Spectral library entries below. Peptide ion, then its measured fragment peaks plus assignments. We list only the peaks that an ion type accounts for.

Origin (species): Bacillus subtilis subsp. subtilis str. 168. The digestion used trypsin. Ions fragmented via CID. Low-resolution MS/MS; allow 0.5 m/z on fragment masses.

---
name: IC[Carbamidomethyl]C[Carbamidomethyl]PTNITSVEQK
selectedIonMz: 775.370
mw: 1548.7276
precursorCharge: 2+
ms2:
- [274.01, 17.0, "b2"]
- [275.18, 4.4, "y2"]
- [386.15, 12.9, "y3-18"]
- [404.19, 6.3, "y3"]
- [434.15, 23.1, "b3"]
- [590.41, 13.6, "y5"]
- [638.94, 92.7, "y11^2+"]
- [691.33, 45.8, "y6"]
- [692.44, 8.6, "y6 13C"]
- [719.00, 16.6, "y12^2+"]
- [804.54, 8.5, "y7"]
- [842.39, 10.3, "b7-17"]
- [859.38, 23.2, "b7"]
- [918.58, 11.8, "y8"]
- [942.46, 3.4, "b8-18"]
- [960.51, 3.6, "b8"]
- [1047.49, 4.0, "b9"]
- [1116.61, 100.0, "y10"]
- [1117.68, 26.7, "y10 13C"]
- [1129.54, 5.9, "b10-17"]
- [1146.52, 11.2, "b10"]
- [1276.61, 73.2, "y11"]
- [1277.63, 19.7, "y11 13C"]
- [1403.68, 4.8, "b12"]
ID confidence: secure, 99%

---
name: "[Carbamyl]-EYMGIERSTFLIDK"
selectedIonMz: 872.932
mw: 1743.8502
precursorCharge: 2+
ms2:
- [262.15, 15.5, "y2"]
- [375.19, 24.1, "y3"]
- [488.34, 11.9, "y4"]
- [524.24, 13.8, "b4"]
- [635.37, 9.7, "y5"]
- [787.14, 100.0, "y13^2+"]
- [791.09, 30.7, "b13-18^2+"]
- [799.81, 81.6, "b13^2+"]
- [805.54, 8.1, "y7-18"]
- [823.60, 13.0, "y7"]
- [922.53, 9.3, "b7"]
- [962.61, 8.2, "y8-17"]
- [979.63, 25.7, "y8"]
- [1009.64, 9.0, "b8"]
- [1092.61, 17.7, "b9-18"]
- [1108.64, 15.2, "y9"]
- [1110.60, 15.4, "b9"]
- [1111.65, 7.8, "b9 13C"]
- [1240.62, 10.4, "b10-17"]
- [1241.65, 7.8, "b10-17 13C"]
- [1257.60, 37.9, "b10"]
- [1258.68, 15.2, "b10 13C"]
- [1278.79, 20.2, "y11"]
- [1353.71, 20.7, "b11-17"]
- [1354.72, 8.6, "b11-17 13C"]
- [1370.72, 58.3, "b11"]
- [1371.75, 30.4, "b11 13C"]
- [1455.82, 9.5, "a12"]
- [1466.75, 34.6, "b12-17"]
- [1467.69, 11.8, "b12-17 13C"]
- [1483.80, 59.7, "b12"]
- [1484.82, 29.6, "b12 13C"]
- [1581.82, 31.9, "b13-17"]
- [1582.87, 11.1, "b13-17 13C"]
- [1598.76, 49.1, "b13"]
- [1599.86, 25.1, "b13 13C"]
ID confidence: probable, 85%